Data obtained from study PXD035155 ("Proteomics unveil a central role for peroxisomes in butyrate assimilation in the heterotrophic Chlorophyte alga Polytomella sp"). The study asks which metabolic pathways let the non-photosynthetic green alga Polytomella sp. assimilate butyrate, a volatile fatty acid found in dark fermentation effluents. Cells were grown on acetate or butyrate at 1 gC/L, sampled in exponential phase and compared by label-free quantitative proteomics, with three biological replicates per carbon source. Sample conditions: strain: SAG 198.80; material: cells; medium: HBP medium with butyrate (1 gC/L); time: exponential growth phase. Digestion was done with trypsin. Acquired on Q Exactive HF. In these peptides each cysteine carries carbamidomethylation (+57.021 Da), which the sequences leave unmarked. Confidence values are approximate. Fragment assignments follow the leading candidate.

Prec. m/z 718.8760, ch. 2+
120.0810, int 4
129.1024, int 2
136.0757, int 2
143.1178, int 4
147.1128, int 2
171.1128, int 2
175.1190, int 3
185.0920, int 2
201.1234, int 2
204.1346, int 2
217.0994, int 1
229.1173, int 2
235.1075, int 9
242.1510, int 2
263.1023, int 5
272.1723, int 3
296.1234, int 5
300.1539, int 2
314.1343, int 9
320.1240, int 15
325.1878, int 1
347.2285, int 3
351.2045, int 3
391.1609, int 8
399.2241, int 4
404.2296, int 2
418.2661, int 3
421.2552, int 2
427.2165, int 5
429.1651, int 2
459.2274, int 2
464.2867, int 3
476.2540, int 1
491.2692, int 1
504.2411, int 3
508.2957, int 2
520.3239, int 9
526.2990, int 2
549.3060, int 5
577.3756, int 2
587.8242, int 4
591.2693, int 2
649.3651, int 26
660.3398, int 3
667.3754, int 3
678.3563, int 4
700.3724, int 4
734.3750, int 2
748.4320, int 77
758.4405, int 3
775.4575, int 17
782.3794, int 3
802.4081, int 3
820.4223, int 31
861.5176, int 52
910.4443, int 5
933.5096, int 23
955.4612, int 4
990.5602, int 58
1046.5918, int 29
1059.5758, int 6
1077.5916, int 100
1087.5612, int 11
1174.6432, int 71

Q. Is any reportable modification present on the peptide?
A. No, none.

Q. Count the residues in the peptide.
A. 14 residues.

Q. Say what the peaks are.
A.
147.1128  y1
347.2285  y3
418.2661  y4
549.3060  y5
820.4223  y8
933.5096  y9
1046.5918  y10
1174.6432  y12
587.8242  y12++
263.1023  b2
320.1240  b3
391.1609  b4
504.2411  b5
129.1024  y1-H2O
660.3398  y6-H2O
802.4081  y8-H2O
235.1075  a2
242.1510  internal GAL
120.0810  imm F

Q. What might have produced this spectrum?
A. DFGALLAAEMASLK
Est. probability: 99%